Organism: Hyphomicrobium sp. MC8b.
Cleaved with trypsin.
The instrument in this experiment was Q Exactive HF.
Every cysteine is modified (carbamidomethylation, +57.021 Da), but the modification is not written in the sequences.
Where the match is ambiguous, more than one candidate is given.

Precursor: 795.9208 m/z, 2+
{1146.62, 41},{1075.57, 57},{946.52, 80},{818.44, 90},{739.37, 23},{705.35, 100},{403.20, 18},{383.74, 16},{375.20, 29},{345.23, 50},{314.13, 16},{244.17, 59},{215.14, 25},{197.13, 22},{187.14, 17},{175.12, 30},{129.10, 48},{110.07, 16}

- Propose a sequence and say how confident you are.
  ITETAEKLSASDAVR (confidence 0.99)

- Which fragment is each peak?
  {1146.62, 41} y11,{1075.57, 57} y10,{946.52, 80} y9,{818.44, 90} y8,{739.37, 23} y14^2+,{705.35, 100} y7,{403.20, 18} ?,{383.74, 16} ?,{375.20, 29} ?,{345.23, 50} y3,{314.13, 16} ?,{244.17, 59} ?,{215.14, 25} b2,{197.13, 22} b2-H2O,{187.14, 17} a2,{175.12, 30} y1,{129.10, 48} ?,{110.07, 16} ?

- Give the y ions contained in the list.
  y1, y3, y7, y8, y9, y10, y11 and y14.

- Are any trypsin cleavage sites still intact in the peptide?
  The peptide has 1, after K7.